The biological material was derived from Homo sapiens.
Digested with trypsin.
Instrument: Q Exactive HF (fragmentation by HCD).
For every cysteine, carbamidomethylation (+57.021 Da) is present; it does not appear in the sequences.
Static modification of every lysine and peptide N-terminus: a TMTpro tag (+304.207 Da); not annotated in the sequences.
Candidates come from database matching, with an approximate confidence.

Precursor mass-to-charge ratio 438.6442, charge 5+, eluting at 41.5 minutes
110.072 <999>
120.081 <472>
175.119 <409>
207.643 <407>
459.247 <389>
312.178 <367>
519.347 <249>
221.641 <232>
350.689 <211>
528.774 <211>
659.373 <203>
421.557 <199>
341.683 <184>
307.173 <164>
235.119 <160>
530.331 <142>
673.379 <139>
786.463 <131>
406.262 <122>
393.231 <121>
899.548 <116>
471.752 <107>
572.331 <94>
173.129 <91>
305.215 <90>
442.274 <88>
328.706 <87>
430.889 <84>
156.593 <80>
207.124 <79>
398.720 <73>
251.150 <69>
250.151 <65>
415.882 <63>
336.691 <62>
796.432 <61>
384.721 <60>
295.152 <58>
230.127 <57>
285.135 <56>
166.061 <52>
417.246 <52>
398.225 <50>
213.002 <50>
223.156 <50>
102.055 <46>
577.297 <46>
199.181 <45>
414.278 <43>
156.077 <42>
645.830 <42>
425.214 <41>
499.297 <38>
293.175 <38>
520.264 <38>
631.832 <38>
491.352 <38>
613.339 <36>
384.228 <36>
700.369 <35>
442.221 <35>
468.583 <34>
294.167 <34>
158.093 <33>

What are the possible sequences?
{"HGNSIENPHLLTLFHR": "high"}

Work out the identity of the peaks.
102.06 = immonium E | 110.07 = immonium H | 120.08 = immonium F | 156.59 = y2++ | 158.09 = y1-NH3+ | 175.12 = y1+ | 207.12 = int(PH-CO) | 221.64 = b1++ | 223.16 = int(HL-CO) | 230.13 = y3++ | 235.12 = int(PH) | 250.15 = b2++ | 251.15 = int(HL) | 285.14 = int(FH) | 294.17 = y2-H2O+ | 295.15 = y2-NH3+ | 305.22 = intact tag | 307.17 = b3++ | 312.18 = y2+ | 341.68 = b4-H2O++ | 350.69 = b4++ | 398.23 = b5-H2O++ | 398.72 = b5-NH3++ | 414.28 = a1+ | 430.89 = b9+++ | 442.22 = y3-NH3+ | 442.27 = b1+ | 459.25 = y3+ | 468.58 = b10+++ | 471.75 = b6++ | 499.30 = b2+ | 520.26 = b7-NH3++ | 528.77 = b7++ | 572.33 = y4+ | 577.30 = b8++ | 613.34 = b3+ | 645.83 = b9++ | 673.38 = y5+ | 700.37 = b4+ | 786.46 = y6+ | 796.43 = b5-NH3+ | 899.55 = y7+

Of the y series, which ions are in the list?
y1, y2, y3, y4, y5, y6 and y7.

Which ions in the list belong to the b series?
b1, b2, b3, b4, b6, b7, b8, b9 and b10.